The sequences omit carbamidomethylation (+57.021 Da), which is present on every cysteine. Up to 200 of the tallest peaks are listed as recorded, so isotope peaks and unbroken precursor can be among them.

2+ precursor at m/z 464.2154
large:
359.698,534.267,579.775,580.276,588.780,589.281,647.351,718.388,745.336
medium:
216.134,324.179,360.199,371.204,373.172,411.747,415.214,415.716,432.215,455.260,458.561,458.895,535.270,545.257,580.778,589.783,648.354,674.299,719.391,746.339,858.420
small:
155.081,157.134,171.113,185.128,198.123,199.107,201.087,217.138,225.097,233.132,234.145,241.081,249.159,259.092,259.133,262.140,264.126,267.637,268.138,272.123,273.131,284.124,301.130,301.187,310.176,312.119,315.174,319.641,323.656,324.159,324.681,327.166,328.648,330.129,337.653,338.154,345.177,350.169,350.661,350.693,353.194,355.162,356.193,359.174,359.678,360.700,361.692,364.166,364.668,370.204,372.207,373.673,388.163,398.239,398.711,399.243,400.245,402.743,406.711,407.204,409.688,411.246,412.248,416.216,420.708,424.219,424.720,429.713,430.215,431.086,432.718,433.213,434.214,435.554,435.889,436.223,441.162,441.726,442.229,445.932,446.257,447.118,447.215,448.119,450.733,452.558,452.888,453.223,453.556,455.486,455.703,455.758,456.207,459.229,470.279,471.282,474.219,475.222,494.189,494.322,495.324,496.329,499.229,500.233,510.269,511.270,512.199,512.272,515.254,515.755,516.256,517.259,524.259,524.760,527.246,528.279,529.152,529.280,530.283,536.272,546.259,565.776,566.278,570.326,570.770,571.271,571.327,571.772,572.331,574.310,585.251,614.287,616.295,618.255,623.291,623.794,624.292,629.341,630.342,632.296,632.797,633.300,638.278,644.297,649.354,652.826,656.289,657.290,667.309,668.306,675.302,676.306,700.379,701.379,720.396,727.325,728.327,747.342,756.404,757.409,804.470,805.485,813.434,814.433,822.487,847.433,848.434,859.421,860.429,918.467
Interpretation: M[+15.9949]LNNEYK
Reliability: 65%
Not ruled out: something else, 35%
Observed mass: 926.416 Da
Peak identities: precursor-64^2 432.215; y5 667.309; precursor-64^2 13C 432.718; b5 618.255; y2 310.176; precursor-17^2 455.703; a2 233.132; y5 13C 668.306

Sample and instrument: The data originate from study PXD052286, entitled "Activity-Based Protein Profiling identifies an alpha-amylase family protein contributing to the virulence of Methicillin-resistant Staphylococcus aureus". This sample is of Staphylococcus aureus origin. Experimental condition: strain: USA300 JE2; material: cells; medium: tryptic soy agar with 100 mM MgCl2; time: 24 h growth; extract: streptavidin enrichment of probe-labelled proteins. enzyme=trypsin. The instrument was LTQ Orbitrap, and the fragmentation method was CID.